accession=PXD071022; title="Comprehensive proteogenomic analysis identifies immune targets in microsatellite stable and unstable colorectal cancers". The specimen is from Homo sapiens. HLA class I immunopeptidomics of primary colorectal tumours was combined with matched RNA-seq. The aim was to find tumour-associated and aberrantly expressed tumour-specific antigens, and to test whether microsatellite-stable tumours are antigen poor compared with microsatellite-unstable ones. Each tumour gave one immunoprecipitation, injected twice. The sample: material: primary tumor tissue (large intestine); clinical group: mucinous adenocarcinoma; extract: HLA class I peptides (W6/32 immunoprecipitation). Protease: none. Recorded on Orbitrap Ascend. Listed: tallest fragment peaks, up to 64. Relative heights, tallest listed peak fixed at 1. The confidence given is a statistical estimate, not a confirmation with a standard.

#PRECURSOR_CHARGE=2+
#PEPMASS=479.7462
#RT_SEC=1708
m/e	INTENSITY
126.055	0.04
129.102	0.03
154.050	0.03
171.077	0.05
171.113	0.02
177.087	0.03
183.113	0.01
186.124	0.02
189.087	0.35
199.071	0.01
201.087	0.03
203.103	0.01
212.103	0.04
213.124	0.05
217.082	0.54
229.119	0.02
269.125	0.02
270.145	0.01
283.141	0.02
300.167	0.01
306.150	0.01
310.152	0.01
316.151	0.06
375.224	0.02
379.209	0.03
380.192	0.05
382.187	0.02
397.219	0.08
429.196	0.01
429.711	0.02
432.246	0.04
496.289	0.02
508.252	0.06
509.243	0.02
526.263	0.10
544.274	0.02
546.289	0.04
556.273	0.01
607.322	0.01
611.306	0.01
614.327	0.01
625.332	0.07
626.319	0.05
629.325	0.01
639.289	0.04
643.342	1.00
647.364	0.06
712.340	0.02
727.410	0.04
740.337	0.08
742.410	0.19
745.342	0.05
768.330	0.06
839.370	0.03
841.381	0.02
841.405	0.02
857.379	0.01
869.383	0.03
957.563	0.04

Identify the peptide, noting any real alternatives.
SEVPNGKEV 99%

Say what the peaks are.
186.124 (internal-GK) | 189.087 (a2) | 199.071 (b2-H2O) | 212.103 (internal-PN) | 217.082 (b2) | 229.119 (y2-H2O) | 269.125 (internal-PNG) | 300.167 (internal-NGK) | 316.151 (b3) | 375.224 (y3) | 397.219 (internal-PNGK) | 432.246 (y4) | 526.263 (internal-PNGKE) | 546.289 (y5) | 625.332 (y6-H2O) | 626.319 (y6-NH3) | 643.342 (y6) | 742.410 (y7) | 841.405 (b8)